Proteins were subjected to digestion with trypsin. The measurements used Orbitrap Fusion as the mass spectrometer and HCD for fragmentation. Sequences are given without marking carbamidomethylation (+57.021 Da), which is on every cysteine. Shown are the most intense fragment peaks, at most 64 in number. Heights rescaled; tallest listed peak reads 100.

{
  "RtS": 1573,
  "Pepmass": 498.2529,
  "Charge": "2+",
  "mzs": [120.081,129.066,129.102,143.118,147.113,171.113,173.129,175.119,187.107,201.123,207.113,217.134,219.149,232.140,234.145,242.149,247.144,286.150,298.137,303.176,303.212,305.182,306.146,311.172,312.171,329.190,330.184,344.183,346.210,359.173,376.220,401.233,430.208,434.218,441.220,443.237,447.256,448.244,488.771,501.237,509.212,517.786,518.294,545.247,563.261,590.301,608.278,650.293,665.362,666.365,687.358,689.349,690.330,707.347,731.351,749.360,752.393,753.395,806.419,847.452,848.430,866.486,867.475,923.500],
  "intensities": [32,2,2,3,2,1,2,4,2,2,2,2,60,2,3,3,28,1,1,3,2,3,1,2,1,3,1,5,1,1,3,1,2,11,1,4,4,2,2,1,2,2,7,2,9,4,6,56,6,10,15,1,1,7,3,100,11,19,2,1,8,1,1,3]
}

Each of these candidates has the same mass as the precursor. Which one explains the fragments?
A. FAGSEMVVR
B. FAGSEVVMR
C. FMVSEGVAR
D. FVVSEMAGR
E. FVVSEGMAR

D, i.e. FVVSEMAGR. Series b and y, matched ions: 2 for A, 2 for B, 2 for C, 10 for D and 8 for E.

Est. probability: 99%
What each peak is: y7 749.360, a2 219.149, y6 650.293, imm(F) 120.081, b2 247.144, y4 434.218, y5 563.261, y8 848.430, y1 175.119, y7-H2O 731.351, y3 303.176, VS internal 187.107, y2 232.140, y5-H2O 545.247, b3 346.210, y3-NH3 286.150
Likely also present: AGLSFAAAASK (2+, m/z 497.27): b2 129.066, y1 147.113, y2 234.145, b3 242.149, y3 305.182, y4 376.220, y5 447.256, y6 518.294, y7 665.362, y8 752.393